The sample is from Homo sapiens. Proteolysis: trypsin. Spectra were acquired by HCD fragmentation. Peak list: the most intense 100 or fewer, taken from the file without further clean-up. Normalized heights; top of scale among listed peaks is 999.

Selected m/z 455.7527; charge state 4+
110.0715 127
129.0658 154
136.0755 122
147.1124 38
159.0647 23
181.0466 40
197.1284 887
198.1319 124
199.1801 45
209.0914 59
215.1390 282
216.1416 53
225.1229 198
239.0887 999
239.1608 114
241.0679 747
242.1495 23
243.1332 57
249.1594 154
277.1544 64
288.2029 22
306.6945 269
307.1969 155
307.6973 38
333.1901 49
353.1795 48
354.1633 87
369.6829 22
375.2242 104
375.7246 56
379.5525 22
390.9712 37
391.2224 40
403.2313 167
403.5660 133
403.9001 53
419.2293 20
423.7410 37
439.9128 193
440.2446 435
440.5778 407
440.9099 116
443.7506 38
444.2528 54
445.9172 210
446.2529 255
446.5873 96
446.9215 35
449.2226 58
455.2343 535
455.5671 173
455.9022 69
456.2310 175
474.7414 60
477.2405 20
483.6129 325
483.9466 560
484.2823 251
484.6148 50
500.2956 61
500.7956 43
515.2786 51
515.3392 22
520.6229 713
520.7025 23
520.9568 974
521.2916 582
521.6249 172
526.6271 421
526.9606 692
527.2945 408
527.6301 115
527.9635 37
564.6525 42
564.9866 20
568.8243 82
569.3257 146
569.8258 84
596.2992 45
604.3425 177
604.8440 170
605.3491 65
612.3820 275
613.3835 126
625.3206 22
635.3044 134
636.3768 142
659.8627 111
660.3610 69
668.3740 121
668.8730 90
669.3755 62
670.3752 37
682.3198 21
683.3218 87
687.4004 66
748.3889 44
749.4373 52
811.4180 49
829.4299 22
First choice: EIEIQAHLHHPNILR [confident, 99%]
PTMs: none; Elemental formula: C81H130N26O22; Calculated mass: 1818.9853 Da; Precursor mass error: -2.0 ppm; Matched intensity: 41%; Taxon: Homo sapiens; Precursor neutral mass: 1818.982 Da
Peak identities:
| m/z | ion |
|---|---|
| 288.2029 | y2 |
| 612.3820 | y5 |
| 306.6945 | y5²⁺ |
| 749.4373 | y6 |
| 375.2242 | y6²⁺ |
| 443.7506 | y7²⁺ |
| 500.2956 | y8²⁺ |
| 568.8243 | y9²⁺ |
| 379.5525 | y9³⁺ |
| 604.3425 | y10²⁺ |
| 403.2313 | y10³⁺ |
| 668.3740 | y11²⁺ |
| 445.9172 | y11³⁺ |
| 483.6129 | y12³⁺ |
| 526.6271 | y13³⁺ |
| 243.1332 | b2 |
| 659.8627 | y11-NH3²⁺ |
| 225.1229 | b2-H2O |
| 354.1633 | b3-H2O |
| 215.1390 | a2 |
| 110.0715 | immonium H |
| 216.1416 | a2 13C |
| 307.1969 | y5²⁺ 13C |
| 307.6973 | y5²⁺ 13C2 |
| 375.7246 | y6²⁺ 13C |
| 403.5660 | y10³⁺ 13C |
| 403.9001 | y10³⁺ 13C2 |
| 446.2529 | y11³⁺ 13C |
| 446.5873 | y11³⁺ 13C2 |
| 446.9215 | y11³⁺ 13C3 |
| 483.9466 | y12³⁺ 13C |
| 484.2823 | y12³⁺ 13C2 |
| 484.6148 | y12³⁺ 13C3 |
| 500.7956 | y8²⁺ 13C |
| 526.9606 | y13³⁺ 13C |
| 527.2945 | y13³⁺ 13C2 |
| 527.6301 | y13³⁺ 13C3 |
| 604.8440 | y10²⁺ 13C |
| 605.3491 | y10²⁺ 13C2 |
| 613.3835 | y5 13C |
| 660.3610 | y11-NH3²⁺ 13C |
| 668.8730 | y11²⁺ 13C |
| 669.3755 | y11²⁺ 13C2 |